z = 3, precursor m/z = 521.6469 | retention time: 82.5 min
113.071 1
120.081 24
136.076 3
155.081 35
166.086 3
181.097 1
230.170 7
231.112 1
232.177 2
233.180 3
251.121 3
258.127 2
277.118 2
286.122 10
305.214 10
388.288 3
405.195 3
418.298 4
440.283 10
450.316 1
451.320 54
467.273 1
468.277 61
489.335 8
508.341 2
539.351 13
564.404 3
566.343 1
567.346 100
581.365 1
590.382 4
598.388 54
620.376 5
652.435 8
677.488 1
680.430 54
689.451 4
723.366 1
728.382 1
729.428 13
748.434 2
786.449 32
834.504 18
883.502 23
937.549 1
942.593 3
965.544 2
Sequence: [TMTpro]-YVIPGMFK[TMTpro] (near certain)
PTMs: a TMTpro tag on the N-terminus and a TMTpro tag on K8; Molecular formula: C63[13C]14H121N11[15N]4O16S; Calculated mass: 1561.9188 Da; Backbone bonds with an ion: 7 of 7; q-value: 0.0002; Protein: Cytoplasmic aconitate hydratase (Aco1, Q63270); Taxon: Rattus norvegicus; Observed mass: 1561.919 Da; Order taken from the database: none
Fragment ions:
120.081 → immonium F
136.076 → immonium Y
155.081 → PG internal
286.122 → PGM internal
305.214 → whole tag
440.283 → a1
451.320 → y1
468.277 → b1
539.351 → a2
567.346 → b2
581.365 → y2-17
598.388 → y2
652.435 → a3
680.430 → b3
729.428 → y3
786.449 → y4
834.504 → b5
883.502 → y5
937.549 → a6
965.544 → b6

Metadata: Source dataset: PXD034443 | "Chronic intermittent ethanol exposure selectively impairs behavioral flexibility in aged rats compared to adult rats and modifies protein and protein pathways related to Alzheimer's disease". This sample is of Rattus norvegicus origin. The proteins underwent trypsin digestion. Run on Q Exactive HF.